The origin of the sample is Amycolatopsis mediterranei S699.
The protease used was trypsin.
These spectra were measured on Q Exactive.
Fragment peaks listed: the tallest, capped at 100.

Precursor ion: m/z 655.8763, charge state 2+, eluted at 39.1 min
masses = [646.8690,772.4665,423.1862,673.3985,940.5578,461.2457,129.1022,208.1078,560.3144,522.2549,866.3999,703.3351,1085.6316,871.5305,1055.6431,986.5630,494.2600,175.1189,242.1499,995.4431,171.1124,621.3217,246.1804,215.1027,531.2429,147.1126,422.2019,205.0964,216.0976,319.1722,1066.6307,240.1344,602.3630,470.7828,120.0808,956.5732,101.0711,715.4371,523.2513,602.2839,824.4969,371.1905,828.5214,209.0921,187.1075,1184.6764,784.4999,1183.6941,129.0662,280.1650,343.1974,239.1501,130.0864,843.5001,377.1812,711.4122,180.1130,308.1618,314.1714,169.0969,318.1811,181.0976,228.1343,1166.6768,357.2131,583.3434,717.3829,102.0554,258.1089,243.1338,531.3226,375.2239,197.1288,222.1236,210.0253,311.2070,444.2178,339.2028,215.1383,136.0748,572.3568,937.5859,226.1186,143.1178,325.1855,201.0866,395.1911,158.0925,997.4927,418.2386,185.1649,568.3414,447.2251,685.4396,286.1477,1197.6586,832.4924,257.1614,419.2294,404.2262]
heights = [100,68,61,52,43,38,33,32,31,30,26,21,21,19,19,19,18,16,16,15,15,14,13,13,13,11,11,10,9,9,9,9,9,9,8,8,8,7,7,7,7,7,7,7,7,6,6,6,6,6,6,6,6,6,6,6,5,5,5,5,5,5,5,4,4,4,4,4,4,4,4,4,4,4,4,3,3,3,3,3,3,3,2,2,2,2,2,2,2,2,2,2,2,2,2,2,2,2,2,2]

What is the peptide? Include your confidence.
- IGAEPAGIAIATAR	0.99

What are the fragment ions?
imm E: 102.0554
a(2): 143.1178
y(1)-NH3: 158.0925
b(2): 171.1124
y(1): 175.1189
int(PAG): 226.1186
b(3): 242.1499
int(GAE): 258.1089
int(PAGI): 339.2028
a(4): 343.1974
int(AIAT): 357.2131
b(4): 371.1905
y(4): 418.2386
y(10)^2: 470.7828
y(5): 531.3226
y(6): 602.3630
precursor-H2O^2: 646.8690
y(7): 715.4371
y(8): 772.4665
y(9): 843.5001
y(10): 940.5578
y(13): 1197.6586
Likely interfering peptide: KQVQLNILEVK, 2+, precursor 656.40. Ions: y(1) 147.1126, y(2) 246.1804, b(2) 257.1614, y(3) 375.2239, b(6) 711.4122, b(7) 824.4969, y(7) 828.5214, b(8) 937.5859, y(8) 956.5732, y(9) 1055.6431, b(9) 1066.6307